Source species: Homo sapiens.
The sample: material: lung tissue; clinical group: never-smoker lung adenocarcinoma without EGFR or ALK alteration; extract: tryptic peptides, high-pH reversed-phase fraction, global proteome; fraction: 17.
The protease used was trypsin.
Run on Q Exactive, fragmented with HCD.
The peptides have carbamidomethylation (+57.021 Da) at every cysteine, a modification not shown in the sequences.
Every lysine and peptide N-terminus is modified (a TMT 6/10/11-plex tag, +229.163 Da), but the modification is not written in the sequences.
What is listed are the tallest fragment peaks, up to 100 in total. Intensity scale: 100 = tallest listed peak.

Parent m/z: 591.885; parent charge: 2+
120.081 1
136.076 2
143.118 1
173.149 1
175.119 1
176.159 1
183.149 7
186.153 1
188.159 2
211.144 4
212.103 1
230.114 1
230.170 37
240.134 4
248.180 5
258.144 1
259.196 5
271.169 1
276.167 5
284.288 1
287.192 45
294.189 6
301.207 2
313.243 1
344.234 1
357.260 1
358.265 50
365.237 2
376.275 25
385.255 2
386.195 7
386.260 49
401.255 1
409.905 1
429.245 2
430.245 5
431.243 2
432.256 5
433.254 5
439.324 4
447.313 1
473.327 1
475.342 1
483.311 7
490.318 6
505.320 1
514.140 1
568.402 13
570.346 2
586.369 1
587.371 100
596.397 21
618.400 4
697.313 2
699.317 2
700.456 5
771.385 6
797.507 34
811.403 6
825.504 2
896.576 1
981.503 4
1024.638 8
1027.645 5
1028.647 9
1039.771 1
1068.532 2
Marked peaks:
183.149 → PI-CO internal
211.144 → PI internal
212.103 → PN internal
230.170 → tag ion
259.196 → a1
287.192 → b1
358.265 → a2
376.275 → y1
386.260 → b2
483.311 → b3
490.318 → y2
568.402 → a4
570.346 → y3-NH3
587.371 → y3
596.397 → b4
700.456 → y4
797.507 → y5
896.576 → y6
Candidate: GVPIPNK
Reliability: high
Elemental formula: C49[13C]8H97N11[15N]2O13; Monoisotopic mass: 1181.7538 Da; Explained intensity: 75%